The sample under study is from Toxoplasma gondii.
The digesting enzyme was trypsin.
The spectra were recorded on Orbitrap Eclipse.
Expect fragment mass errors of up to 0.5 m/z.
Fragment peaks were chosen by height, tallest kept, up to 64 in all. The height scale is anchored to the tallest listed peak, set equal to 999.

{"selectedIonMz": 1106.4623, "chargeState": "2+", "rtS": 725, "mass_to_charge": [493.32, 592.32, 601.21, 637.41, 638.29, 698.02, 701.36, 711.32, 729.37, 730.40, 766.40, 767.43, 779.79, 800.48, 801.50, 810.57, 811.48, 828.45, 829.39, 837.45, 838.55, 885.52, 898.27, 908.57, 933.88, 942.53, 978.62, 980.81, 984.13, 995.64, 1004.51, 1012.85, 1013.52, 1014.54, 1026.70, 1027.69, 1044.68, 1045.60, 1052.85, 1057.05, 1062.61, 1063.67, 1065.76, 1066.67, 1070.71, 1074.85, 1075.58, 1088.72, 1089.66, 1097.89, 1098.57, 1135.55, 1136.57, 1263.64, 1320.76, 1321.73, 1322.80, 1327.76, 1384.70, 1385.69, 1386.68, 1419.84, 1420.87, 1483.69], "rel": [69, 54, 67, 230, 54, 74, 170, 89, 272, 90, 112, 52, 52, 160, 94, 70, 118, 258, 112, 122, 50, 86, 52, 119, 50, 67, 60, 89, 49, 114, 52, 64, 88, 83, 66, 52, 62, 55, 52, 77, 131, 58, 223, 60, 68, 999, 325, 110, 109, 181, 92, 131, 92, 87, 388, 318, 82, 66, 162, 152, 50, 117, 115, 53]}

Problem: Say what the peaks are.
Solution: y5 = 493.32; b7 = 592.32; y7 = 637.41; y7 isotope = 638.29; a8 = 701.36; b8-H2O = 711.32; b8 = 729.37; b8 isotope = 730.40; y8 = 766.40; y8 isotope = 767.43; a9 = 800.48; b9-H2O = 810.57; b9 = 828.45; b9 isotope = 829.39; y9 = 837.45; y9 isotope = 838.55; b10 = 885.52; y10 = 908.57; b11 = 942.53; y11-NH3 = 978.62; y22++ = 984.13; y11 or b12-H2O = 995.64; b12 = 1013.52; p-H2O++ = 1097.89; y15 = 1327.76; y16 = 1384.70; y16 isotope = 1385.69; y17 = 1483.69

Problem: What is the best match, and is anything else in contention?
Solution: TSGSSGDHVGGAGM[Oxidation]SAAEGSGSSSR
Confidence in the match: 99%

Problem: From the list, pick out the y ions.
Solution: y5, y7, y8, y9, y10, y15, y16, y17 and y22.

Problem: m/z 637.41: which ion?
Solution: The ion at m/z 637.41 is y7, corresponding to the last 7 residues (GSGSSSR), charge 1+.

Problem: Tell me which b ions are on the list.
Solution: b7, b8, b9, b10, b11 and b12.